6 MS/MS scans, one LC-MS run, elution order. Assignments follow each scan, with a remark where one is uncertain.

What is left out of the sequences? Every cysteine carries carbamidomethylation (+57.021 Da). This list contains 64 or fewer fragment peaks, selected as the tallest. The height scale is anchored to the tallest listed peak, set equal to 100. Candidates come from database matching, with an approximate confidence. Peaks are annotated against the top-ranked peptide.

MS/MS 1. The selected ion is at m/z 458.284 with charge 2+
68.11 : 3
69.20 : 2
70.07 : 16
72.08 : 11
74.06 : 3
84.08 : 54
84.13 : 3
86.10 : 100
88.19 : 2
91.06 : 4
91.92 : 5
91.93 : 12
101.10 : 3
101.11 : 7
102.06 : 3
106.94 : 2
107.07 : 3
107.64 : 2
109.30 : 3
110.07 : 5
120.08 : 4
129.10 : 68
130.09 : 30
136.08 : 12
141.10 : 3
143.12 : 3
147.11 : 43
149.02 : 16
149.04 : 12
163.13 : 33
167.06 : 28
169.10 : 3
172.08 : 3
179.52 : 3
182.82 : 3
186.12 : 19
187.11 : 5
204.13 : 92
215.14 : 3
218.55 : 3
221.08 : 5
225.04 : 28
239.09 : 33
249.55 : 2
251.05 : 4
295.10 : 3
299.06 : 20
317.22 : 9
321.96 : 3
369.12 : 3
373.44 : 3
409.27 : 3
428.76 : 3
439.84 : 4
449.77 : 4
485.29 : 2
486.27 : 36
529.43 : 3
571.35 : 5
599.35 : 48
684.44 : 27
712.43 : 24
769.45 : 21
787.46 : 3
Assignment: unidentified

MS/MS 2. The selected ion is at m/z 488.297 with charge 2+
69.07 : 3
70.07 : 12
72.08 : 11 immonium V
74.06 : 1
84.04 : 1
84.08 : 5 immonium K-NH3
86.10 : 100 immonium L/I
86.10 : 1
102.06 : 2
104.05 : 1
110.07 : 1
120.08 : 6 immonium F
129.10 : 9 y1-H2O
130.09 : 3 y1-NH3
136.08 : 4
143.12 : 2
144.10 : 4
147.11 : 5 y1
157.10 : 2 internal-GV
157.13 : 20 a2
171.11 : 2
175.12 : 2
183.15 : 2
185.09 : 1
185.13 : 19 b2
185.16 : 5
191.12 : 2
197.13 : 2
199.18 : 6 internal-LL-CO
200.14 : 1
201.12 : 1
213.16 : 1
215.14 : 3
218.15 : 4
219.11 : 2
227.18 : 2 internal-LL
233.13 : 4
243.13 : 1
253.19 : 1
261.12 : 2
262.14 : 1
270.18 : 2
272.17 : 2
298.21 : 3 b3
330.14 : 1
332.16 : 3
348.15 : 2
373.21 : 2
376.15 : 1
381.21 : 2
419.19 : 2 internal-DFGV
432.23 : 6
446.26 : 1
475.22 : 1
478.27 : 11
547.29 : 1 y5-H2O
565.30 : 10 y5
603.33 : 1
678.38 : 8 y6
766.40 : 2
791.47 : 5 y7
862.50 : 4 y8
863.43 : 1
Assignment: IALLDFGVK (good)

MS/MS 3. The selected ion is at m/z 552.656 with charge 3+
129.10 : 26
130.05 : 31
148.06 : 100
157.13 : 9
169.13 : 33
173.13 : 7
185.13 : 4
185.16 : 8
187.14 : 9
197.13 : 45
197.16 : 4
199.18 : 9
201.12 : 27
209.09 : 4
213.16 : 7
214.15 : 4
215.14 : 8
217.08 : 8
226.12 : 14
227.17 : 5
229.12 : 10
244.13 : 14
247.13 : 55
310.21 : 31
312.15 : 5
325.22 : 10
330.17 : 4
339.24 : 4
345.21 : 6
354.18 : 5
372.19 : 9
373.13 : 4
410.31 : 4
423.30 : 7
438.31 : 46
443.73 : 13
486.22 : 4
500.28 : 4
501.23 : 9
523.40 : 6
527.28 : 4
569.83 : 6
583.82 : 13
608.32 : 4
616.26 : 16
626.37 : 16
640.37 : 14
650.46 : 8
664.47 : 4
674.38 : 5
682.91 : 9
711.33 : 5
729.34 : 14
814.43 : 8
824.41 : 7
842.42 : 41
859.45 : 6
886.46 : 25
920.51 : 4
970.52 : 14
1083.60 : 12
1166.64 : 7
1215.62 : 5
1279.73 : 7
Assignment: none found

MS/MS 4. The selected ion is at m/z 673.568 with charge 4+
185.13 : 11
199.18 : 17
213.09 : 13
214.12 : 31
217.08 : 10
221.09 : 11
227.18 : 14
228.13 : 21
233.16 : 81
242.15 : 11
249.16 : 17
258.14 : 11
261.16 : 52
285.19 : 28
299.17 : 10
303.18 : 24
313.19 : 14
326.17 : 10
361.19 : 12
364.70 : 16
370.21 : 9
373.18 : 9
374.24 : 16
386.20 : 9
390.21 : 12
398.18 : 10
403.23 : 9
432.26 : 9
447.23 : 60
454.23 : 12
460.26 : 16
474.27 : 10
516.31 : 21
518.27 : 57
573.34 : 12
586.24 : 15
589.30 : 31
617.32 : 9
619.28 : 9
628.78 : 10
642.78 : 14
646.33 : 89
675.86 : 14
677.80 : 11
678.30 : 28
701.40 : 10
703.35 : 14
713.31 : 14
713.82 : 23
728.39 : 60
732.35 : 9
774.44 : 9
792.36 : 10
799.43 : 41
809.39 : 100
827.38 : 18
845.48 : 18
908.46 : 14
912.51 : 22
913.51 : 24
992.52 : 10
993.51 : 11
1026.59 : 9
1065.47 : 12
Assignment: unidentified
A peptide near this m/z would explain some peaks: FIILTDAAM[+15.9949]IIAPDLQQK/3 at m/z 673.04, with 261.16 b2, 374.24 b3, 403.23 y3, 516.31 y4, 728.39 y6, 774.44 b7, 799.43 y7, 845.48 b8, 912.51 y8

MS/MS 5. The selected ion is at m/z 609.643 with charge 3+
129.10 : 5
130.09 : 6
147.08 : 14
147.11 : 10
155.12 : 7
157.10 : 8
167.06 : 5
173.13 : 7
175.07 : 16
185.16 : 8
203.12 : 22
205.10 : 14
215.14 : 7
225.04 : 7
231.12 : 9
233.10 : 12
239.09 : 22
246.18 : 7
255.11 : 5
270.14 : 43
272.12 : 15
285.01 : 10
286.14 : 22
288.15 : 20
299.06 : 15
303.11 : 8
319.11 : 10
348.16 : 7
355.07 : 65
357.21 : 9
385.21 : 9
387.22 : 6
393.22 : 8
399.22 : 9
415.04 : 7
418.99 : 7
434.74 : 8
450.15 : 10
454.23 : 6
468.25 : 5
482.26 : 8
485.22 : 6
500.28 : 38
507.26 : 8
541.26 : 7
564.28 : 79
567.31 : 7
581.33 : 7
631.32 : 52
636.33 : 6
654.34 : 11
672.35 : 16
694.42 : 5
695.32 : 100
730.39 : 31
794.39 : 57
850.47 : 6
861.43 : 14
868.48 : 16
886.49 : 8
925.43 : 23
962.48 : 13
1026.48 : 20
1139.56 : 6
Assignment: no confident match

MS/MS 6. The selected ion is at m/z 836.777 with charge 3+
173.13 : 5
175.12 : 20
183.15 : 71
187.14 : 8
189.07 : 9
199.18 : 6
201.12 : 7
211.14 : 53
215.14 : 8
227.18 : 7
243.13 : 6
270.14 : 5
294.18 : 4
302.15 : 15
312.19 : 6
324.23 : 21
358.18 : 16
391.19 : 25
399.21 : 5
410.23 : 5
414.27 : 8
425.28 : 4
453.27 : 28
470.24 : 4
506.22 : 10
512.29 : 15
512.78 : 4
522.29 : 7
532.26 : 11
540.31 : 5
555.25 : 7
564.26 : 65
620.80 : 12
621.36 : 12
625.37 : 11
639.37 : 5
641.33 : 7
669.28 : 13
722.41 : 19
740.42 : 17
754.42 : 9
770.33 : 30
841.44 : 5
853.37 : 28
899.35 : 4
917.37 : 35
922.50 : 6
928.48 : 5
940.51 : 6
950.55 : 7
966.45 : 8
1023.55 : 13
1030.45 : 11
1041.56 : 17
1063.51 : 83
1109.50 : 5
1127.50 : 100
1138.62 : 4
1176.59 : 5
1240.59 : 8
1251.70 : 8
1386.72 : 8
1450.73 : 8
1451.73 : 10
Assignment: unassigned

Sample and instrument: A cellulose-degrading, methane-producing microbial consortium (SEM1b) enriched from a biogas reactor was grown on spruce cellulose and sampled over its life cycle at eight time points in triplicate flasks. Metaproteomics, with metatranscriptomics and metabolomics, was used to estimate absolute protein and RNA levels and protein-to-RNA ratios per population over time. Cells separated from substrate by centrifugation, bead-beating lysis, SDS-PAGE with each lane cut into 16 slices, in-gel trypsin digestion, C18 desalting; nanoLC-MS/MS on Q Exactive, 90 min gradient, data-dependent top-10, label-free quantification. Conditions of this sample: organism: SEM1b microbial consortium (Ruminiclostridium thermocellum, Coprothermobacter proteolyticus, Methanothermobacter thermautotrophicus and others); material: cells from culture; medium: spruce cellulose medium; time: 13 h. Digestion protease: trypsin. Instrument: Q Exactive, HCD.